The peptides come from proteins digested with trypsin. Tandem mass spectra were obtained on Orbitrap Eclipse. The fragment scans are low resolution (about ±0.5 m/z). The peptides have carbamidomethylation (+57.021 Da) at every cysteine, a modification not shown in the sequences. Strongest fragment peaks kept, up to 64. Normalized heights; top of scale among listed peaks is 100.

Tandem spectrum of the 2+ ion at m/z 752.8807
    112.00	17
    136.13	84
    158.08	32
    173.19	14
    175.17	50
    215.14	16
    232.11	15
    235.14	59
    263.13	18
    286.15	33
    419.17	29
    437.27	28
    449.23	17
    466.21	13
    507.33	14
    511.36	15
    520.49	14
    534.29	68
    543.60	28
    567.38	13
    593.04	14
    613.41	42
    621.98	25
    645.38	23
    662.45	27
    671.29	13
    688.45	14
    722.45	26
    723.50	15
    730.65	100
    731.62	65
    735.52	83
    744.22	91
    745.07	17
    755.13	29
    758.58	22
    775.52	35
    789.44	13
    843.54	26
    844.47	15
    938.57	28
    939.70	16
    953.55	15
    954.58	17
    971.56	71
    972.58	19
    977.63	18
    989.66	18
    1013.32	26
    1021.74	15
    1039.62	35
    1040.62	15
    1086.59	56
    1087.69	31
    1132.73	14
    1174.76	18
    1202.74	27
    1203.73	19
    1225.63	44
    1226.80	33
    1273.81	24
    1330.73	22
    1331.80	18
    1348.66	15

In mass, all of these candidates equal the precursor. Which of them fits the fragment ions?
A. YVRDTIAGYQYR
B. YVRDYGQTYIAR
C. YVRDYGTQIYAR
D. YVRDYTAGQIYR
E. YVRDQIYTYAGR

E; YVRDQIYTYAGR. A count of matched b and y ions gives 13 for A, 10 for B, 10 for C, 10 for D and 22 for E.

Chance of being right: 99%
Fragment annotation:
- 744.22: p-H2O++
- 971.56: y8+
- 534.29: b4+
- 235.14: a2+
- 1086.59: y9+
- 175.17: y1+
- 775.52: b6+
- 1039.62: b8+
- 1087.69: y9+ isotope
- 938.57: b7+
- 662.45: b5+
- 1202.74: b9+
- 843.54: y7+
- 621.98: y10++
- 1273.81: b10+
- 645.38: b5-NH3+
- 1330.73: b11+
- 972.58: y8+ isotope
- 1203.73: b9+ isotope
- 1331.80: b11+ isotope
- 263.13: b2+
- 449.23: y4-NH3+
- 954.58: y8-NH3+
- 215.14: y2-NH3+
- 939.70: b7+ isotope
- 844.47: y7+ isotope
- 953.55: y8-H2O+
- 232.11: y2+
- 1040.62: b8+ isotope
- 520.49: b8++
- 567.38: y5+
- 466.21: y4+